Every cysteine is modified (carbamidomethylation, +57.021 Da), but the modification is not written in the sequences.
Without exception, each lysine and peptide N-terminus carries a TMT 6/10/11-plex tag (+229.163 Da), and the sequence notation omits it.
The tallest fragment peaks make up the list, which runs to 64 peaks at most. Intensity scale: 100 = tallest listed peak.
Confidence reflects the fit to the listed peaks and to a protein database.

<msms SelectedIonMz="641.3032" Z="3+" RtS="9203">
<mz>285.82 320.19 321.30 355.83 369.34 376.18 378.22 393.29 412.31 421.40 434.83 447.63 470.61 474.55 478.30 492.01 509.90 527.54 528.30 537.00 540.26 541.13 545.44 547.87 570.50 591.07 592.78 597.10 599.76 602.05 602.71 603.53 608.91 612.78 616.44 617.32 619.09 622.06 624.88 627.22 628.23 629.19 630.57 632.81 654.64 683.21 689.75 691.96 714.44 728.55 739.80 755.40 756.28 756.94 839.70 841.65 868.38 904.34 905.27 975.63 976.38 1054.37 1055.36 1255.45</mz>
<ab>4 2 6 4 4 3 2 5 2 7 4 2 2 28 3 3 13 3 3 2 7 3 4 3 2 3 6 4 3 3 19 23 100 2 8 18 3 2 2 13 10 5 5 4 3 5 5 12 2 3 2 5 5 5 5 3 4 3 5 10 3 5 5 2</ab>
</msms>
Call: DLNS(ph)SIDLQSFM(ox)AR (75%) or DLNSS(ph)IDLQSFM(ox)AR (25%)
The site of the modification is ambiguous.
Fragment ions, taking the likeliest candidate:
608.91: p-H3PO4 3+
627.22: y5
691.96: b10 2+
540.26: y4
755.40: y6
393.29: y3
1054.37: b7
434.83: y7 2+
868.38: y7

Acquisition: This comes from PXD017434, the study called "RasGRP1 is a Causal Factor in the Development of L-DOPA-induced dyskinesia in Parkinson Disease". Organism of origin: Mus musculus. The study asks how striatal RasGRP1 contributes to L-DOPA-induced dyskinesia in a 6-hydroxydopamine lesioned mouse model of Parkinson disease. Striatum from wild type and RasGRP1 knockout mice treated with L-DOPA was analysed by TMT-labelled phosphoproteomics, with both genotypes multiplexed in each plex. Sample details: material: striatum; treatment: L-DOPA; extract: phosphopeptide enrichment (Fe-NTA). Digestion enzyme: trypsin. For these measurements the instrument was Orbitrap Fusion and fragmentation was done by CID. Expect fragment mass errors of up to 0.5 m/z.